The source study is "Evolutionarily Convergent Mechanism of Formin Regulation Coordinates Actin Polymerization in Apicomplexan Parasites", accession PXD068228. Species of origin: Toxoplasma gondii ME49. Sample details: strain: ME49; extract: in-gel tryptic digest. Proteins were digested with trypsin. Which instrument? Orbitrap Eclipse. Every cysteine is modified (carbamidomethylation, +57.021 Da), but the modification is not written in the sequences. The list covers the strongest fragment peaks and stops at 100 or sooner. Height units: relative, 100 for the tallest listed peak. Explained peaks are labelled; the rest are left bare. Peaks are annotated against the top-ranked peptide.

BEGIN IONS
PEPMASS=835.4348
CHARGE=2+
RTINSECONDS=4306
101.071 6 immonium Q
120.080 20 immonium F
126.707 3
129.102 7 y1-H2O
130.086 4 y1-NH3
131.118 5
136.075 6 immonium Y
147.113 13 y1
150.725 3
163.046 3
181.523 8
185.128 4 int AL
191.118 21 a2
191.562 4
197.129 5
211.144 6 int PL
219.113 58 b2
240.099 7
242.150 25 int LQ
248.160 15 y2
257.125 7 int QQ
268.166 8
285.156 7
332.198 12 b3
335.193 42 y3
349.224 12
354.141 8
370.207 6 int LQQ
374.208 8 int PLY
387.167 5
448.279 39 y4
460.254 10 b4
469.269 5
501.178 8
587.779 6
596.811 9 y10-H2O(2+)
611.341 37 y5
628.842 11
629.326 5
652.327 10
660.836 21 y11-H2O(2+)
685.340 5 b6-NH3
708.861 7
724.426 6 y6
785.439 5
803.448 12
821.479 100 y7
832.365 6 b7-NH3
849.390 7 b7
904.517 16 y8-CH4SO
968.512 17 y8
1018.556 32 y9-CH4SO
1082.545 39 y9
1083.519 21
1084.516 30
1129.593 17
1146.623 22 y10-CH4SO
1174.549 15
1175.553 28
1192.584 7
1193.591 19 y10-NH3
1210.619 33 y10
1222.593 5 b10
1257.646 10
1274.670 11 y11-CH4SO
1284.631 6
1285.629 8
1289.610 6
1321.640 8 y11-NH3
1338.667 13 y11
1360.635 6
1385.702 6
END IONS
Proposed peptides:
1) FALQQNM(ox)PLYLSTK (confidence 99%)
Calculated mass: 1668.8545 Da
Error: +0.3 ppm
Explained intensity: 70%
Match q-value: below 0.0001
Organism: Toxoplasma gondii
Observed mass: 1668.855 Da